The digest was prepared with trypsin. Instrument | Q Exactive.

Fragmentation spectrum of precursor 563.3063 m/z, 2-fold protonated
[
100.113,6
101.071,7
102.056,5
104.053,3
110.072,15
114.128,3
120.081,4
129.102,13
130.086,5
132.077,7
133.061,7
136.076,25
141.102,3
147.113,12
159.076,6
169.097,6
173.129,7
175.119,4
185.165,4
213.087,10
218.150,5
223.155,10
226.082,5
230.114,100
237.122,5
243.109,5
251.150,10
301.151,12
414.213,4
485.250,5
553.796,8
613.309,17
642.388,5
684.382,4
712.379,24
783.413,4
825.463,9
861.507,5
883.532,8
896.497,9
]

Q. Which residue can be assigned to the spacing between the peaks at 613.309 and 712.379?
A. That is a gap of 99.070, so it matches valine (V) (residue mass 99.068).

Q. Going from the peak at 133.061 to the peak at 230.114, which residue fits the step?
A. The gap is 97.053, which matches proline (P), residue mass 97.053.

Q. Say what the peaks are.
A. {"y1 +N": 133.061, "y2 +P": 230.114, "y3 +A": 301.151, "b2 +HI": 251.150, "b3 +Y": 414.213, "b4 +A": 485.250, "b5 +Q": 613.309, "b6 +V": 712.379, "b7 +I": 825.463, "b8 +A": 896.497, "y2-NH3": 213.087, "a2": 223.155, "a6": 684.382, "internal-AP-CO": 141.102, "internal-AP": 169.097, "Q immonium": 101.071, "H immonium": 110.072, "Y immonium": 136.076}

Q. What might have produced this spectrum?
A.
#1 HIYAQVIAPN: 99%